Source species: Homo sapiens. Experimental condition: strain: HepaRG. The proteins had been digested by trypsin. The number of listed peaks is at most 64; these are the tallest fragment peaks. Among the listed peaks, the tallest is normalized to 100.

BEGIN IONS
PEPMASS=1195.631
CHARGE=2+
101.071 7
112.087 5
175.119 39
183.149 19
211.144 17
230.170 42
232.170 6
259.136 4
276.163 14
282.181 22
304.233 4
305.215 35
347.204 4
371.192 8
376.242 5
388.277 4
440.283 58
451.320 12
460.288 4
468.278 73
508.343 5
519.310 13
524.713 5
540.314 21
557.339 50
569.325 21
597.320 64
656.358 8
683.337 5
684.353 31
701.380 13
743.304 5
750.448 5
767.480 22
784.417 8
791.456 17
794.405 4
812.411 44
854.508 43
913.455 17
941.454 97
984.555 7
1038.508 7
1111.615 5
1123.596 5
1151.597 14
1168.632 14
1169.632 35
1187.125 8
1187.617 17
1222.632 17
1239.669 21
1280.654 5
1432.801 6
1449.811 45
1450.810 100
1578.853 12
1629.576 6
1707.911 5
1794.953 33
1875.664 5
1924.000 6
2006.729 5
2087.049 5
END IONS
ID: [TMTpro]-YESQEPLAGQESPLPLATR, 99%
Modifications: a TMTpro tag on the N-terminus | Molecular formula: C99[13C]7H169N25[15N]2O35 | Calculated mass: 2389.2450 Da | Backbone bonds with an ion: 15 of 18 | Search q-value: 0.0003 | Protein: 182 kDa tankyrase-1-binding protein (TNKS1BP1, Q9C0C2) | Position in protein: 590-608 | Protein's organism: Homo sapiens | Measured neutral mass: 2389.247 Da
Marked peaks:
y1+ +R	175.119
y3+ +AT	347.204
y4+ +L	460.288
y5+ +P	557.339
y7+ +PL	767.480
y8+ +S	854.508
y10+ +QE	1111.615
y11+ +G	1168.632
y12+ +A	1239.669
y14+ +PL	1449.811
y15+ +E	1578.853
b1+ +[TMTpro]-Y	468.278
b2+ +E	597.320
b3+ +S	684.353
b4+ +Q	812.411
b5+ +E	941.454
b6+ +P	1038.508
b7+ +L	1151.597
b8+ +A	1222.632
y5-NH3+	540.314
y7-NH3+	750.448
b4-H2O+	794.405
a1+	440.283
a2+	569.325
a3+	656.358
a4+	784.417
a5+	913.455
a7+	1123.596
p-NH3++	1187.125
PL-CO internal	183.149
PL internal	211.144
PLA internal	282.181
imm(Q)	101.071
imm(R-NH3)	112.087
tag ion	305.215
p-NH3++ M+1	1187.617